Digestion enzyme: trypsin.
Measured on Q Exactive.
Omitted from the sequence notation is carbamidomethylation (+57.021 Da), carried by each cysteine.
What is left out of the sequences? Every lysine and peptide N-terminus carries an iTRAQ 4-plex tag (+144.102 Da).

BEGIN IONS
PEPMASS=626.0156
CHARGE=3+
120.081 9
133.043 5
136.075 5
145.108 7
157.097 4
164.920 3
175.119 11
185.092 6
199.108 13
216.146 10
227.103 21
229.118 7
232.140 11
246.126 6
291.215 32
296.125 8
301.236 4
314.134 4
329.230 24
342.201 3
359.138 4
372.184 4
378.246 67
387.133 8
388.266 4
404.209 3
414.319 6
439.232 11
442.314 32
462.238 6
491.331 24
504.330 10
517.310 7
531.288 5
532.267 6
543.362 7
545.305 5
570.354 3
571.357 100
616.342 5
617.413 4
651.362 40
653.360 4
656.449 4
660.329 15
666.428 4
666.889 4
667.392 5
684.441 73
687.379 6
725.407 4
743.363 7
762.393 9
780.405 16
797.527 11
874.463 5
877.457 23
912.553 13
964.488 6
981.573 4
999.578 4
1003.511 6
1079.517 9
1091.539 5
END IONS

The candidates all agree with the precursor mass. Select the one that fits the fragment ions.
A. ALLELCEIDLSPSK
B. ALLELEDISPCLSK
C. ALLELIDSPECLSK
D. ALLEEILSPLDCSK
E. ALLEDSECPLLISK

C fits best. For the b and y ions, the match counts are 7 for A, 9 for B, 17 for C, 6 for D and 7 for E.

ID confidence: 99%
Fragment ions: y_1 = 291.215; y_2 = 378.246; y_3 = 491.331; y_4 = 651.362; y_5 = 780.405; y_6 = 877.457; y_6^2 = 439.232; y_7 = 964.488; y_8 = 1079.517; b_1 = 216.146; b_2 = 329.230; b_3 = 442.314; b_4 = 571.357; b_5 = 684.441; b_6 = 797.527; b_7 = 912.553; b_8 = 999.578; y_5-18 = 762.393; b_5-18 = 666.428; b_8-18 = 981.573; a_2 = 301.236; a_3 = 414.319; a_4 = 543.362; a_5 = 656.449; int SP-28 = 157.097; int SP = 185.092; int PE-28 = 199.108; int PE = 227.103; int ID = 229.118; int SPE-18 = 296.125; int SPE = 314.134; int LID = 342.201; int PEC = 387.133; Imm-C(cam) = 133.043; tag ion = 145.108